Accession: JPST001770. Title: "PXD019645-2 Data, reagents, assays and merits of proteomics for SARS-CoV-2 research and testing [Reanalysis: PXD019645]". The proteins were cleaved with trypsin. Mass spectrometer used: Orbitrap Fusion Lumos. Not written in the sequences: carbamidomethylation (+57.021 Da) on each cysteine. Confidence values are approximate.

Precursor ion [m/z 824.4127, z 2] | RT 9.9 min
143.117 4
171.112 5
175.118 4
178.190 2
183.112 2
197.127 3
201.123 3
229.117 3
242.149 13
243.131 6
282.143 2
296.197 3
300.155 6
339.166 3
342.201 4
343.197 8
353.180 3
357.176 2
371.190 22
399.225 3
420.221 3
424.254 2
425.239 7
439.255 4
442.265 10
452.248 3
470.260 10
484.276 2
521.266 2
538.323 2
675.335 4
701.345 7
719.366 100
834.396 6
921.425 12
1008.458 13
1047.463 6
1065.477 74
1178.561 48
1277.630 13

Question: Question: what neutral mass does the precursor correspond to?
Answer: The value is 1646.811 Da, the product of (m/z − 1.00728) and 2.

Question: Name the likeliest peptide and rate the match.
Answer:
- AGLEVLGSSDPTTSASR | 99%

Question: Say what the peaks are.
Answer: 143.117 [internal GL-CO], 171.112 [internal GL], 175.118 [y1], 201.123 [internal EV-CO], 229.117 [internal EV], 242.149 [b3], 243.131 [internal LE], 282.143 [internal GLE-H2O], 300.155 [internal GLE], 342.201 [internal LEV], 343.197 [a4], 353.180 [b4-H2O], 371.190 [b4], 399.225 [internal GLEV], 420.221 [y4], 442.265 [a5], 452.248 [b5-H2O], 470.260 [b5], 521.266 [y5], 719.366 [y7], 834.396 [y8], 921.425 [y9], 1008.458 [y10], 1047.463 [y11-H2O], 1065.477 [y11], 1178.561 [y12], 1277.630 [y13]

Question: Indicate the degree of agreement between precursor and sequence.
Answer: The theoretical m/z is 824.4128, which gives an error of -0.2 ppm.

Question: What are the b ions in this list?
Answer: b3, b4 and b5.

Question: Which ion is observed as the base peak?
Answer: It is y7 at m/z 719.366: the last 7 residues (PTTSASR), charge 1+.

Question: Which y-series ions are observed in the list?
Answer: y1, y4, y5, y7, y8, y9, y10, y11, y12 and y13.